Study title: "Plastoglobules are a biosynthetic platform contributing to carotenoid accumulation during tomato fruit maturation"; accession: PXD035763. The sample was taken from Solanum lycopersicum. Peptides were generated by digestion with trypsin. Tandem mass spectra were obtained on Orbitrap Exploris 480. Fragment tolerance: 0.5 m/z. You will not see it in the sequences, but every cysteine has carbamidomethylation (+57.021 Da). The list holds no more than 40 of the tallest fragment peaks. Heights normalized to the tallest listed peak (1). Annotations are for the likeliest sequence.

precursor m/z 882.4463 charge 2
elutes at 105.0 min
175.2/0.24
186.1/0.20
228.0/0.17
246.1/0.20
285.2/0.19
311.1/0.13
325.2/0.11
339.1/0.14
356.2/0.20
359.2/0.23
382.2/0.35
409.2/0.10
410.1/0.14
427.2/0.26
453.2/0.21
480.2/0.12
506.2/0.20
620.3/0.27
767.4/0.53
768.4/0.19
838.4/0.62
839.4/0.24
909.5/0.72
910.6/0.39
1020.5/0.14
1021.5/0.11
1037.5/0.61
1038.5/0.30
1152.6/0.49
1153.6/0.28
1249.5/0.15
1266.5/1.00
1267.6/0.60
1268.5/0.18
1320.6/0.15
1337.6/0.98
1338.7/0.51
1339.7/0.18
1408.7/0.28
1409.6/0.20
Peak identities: {"175.2": "y1 +R", "246.1": "y2 +A", "359.2": "y3 +L", "506.2": "y4 +F", "620.3": "y5 +N", "767.4": "y6 +F", "838.4": "y7 +A", "909.5": "y8 +A", "1037.5": "y9 +Q", "1152.6": "y10 +D", "1266.5": "y11 +N", "1337.6": "y12 +A", "1408.7": "y13 +A", "356.2": "b4", "427.2": "b5 +A", "228.0": "y2-H2O", "1020.5": "y9-NH3", "1249.5": "y11-NH3", "1320.6": "y12-NH3", "339.1": "b4-NH3", "409.2": "b5-H2O", "410.1": "b5-NH3", "480.2": "b6-H2O", "768.4": "y6 isotope", "839.4": "y7 isotope", "910.6": "y8 isotope", "1021.5": "y9-NH3 isotope", "1038.5": "y9 isotope", "1153.6": "y10 isotope", "1267.6": "y11 isotope", "1338.7": "y12 isotope", "1409.6": "y13 isotope"}
Proposed peptide: AGLNAANDQAAFNFLAR, very strong, 99%
Elemental formula: C77H118N24O24
Calculated mass: 1762.8751 Da
Precursor mass error: +1.7 ppm
Bond coverage: 13 of 16
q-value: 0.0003
Neutral mass: 1762.878 Da
Residues whose order the peaks leave open: A1-N4